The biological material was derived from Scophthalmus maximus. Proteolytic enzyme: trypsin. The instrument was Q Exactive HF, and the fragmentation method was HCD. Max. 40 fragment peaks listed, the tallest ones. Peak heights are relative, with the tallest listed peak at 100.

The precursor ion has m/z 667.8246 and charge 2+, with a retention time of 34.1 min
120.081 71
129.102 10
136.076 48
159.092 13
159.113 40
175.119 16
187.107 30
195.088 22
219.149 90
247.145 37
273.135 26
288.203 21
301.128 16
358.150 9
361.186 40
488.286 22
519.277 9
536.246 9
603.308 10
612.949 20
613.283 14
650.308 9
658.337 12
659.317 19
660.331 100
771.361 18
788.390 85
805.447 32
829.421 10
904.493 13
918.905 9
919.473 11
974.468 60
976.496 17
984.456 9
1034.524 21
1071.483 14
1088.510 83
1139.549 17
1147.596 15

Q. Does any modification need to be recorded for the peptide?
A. No modification to report.

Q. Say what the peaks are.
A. 175.119 = y1 | 288.203 = y2 | 488.286 = y4 | 603.308 = y5 | 660.331 = y6 | 788.390 = y7 | 974.468 = y8 | 1088.510 = y9 | 247.145 = b2 | 361.186 = b3 | 771.361 = y7-NH3 | 1071.483 = y9-NH3 | 536.246 = y9-NH3²⁺ | 219.149 = a2 | 659.317 = prec-NH3²⁺ | 273.135 = NW-CO internal | 301.128 = NW internal | 120.081 = imm(F) | 159.092 = imm(W)

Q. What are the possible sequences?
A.
  FVNWQGDAEIR: high, 90%

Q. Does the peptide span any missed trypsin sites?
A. Missed sites: 0.